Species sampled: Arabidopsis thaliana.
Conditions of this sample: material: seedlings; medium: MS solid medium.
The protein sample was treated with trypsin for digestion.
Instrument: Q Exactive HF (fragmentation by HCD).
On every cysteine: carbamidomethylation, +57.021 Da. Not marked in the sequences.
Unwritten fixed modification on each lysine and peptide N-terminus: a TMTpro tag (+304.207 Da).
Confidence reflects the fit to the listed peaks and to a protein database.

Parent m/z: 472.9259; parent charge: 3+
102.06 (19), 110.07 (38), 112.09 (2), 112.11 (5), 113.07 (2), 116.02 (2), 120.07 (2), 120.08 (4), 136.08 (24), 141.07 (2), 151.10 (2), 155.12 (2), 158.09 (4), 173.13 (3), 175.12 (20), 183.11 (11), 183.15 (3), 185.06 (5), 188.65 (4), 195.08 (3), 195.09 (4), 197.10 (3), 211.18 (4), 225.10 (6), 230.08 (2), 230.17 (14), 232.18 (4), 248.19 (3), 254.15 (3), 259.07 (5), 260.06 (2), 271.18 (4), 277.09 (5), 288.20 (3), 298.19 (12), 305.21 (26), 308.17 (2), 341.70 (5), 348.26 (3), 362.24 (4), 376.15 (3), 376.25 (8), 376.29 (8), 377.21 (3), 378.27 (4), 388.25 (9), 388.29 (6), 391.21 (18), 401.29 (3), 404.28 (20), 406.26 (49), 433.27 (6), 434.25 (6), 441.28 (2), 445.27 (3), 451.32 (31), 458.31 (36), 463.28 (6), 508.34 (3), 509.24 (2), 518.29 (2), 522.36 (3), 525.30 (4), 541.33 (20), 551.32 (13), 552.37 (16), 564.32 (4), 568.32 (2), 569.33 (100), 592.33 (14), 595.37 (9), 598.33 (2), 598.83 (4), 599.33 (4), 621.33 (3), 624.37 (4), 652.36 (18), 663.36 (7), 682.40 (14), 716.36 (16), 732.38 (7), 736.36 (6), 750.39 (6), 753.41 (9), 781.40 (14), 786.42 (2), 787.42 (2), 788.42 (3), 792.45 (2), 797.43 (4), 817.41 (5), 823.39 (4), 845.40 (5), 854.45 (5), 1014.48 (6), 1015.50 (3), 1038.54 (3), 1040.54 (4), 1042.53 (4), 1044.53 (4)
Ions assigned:
mz,ion
175.12,y1 +R
288.20,y2 +I
401.29,y3 +L
458.31,y4 +G
595.37,y5 +H
298.19,y5 2+
682.40,y6 +S
341.70,y6 2+
404.28,b1 +V
621.33,b3 +CG
158.09,y1-NH3
271.18,y2-NH3
441.28,y4-NH3
376.29,a1
308.17,int. HGL
110.07,H immonium
112.09,R-NH3 immonium
305.21,cleaved tag
Best match: VCGNSHGLIR
Chance of being right: 90%
PTMs: only the fixed ones
Formula: C53[13C]7H102N18[15N]2O17S
Precursor error: -4.9 ppm
Explained intensity: 25%
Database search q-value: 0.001
Order not fixed by the main ion series: C2-G3